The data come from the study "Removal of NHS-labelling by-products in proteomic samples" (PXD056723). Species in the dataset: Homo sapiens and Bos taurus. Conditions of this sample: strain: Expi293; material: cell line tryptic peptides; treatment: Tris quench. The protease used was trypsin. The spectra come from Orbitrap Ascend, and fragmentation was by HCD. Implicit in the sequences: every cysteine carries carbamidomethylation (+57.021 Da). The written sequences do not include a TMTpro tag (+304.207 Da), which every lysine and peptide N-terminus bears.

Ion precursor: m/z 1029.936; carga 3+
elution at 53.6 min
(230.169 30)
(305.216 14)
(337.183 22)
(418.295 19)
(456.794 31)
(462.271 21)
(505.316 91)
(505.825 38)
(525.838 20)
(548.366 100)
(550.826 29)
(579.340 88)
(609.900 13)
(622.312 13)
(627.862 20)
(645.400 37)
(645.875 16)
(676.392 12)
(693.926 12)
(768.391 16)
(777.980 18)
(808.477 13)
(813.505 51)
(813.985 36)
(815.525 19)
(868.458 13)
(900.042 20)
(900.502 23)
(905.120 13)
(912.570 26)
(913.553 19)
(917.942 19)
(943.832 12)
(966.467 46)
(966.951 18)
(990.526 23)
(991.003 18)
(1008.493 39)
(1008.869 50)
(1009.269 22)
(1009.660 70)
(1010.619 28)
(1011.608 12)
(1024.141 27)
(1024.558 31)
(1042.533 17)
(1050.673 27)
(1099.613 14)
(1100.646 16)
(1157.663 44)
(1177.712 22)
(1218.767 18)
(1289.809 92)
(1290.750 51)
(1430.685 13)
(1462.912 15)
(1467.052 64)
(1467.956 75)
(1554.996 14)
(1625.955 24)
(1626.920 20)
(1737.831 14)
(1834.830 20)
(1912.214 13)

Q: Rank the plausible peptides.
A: LKAEPAAPPAAPSTPAPPPAVPK (99%)

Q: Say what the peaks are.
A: 548.366 -> y2 | 815.525 -> y5 | 912.570 -> y6 | 456.794 -> y6 2+ | 505.316 -> y7 2+ | 1177.712 -> y9 | 418.295 -> b1 | 1050.673 -> b4 | 525.838 -> b4 2+ | 1218.767 -> b6 | 1289.809 -> b7 | 645.400 -> b7 2+ | 693.926 -> b8 2+ | 777.980 -> b10 2+ | 1625.955 -> b11 | 813.505 -> b11 2+ | 337.183 -> int PAAP